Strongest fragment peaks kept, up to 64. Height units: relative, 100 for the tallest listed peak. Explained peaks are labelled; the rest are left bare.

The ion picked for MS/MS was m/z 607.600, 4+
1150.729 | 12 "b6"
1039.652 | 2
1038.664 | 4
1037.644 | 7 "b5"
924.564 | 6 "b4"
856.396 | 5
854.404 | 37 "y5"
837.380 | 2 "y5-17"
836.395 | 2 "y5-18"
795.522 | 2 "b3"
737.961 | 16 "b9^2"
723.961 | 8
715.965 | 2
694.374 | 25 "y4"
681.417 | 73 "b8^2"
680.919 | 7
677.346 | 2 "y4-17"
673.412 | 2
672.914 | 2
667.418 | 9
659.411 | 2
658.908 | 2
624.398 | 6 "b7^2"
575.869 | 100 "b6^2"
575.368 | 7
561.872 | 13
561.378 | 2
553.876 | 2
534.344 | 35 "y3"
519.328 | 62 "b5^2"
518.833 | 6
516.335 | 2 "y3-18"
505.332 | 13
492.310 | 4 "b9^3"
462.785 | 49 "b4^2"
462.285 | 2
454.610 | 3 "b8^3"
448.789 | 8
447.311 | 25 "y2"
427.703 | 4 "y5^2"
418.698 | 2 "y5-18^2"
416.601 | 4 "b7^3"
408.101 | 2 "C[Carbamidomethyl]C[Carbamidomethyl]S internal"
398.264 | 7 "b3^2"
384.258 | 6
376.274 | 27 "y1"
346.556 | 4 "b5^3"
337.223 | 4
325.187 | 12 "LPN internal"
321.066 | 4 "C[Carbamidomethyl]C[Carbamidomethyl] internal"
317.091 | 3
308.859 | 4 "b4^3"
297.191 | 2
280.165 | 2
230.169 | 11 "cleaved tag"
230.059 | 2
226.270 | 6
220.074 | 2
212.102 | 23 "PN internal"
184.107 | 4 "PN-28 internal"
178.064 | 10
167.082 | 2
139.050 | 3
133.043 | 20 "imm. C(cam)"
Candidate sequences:
1. [TMT6plex]-K[TMT6plex]AHEILPNLVC[Carbamidomethyl]C[Carbamidomethyl]SAK[TMT6plex], near certain
Cleavages seen: 12 of 14
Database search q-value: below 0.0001
Organism: Homo sapiens
Observed mass: 2426.371 Da

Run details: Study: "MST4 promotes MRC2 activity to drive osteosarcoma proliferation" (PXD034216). Origin (species): Homo sapiens. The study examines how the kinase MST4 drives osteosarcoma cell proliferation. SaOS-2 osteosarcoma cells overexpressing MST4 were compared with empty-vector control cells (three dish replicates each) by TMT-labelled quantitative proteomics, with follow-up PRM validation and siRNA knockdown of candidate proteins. Sample details: strain: SaOS-2; material: osteosarcoma cells; tmt mix: MST4 overexpression and empty vector control, three replicates each. Digested with trypsin. Precursors were fragmented using HCD; instrument: Orbitrap Fusion.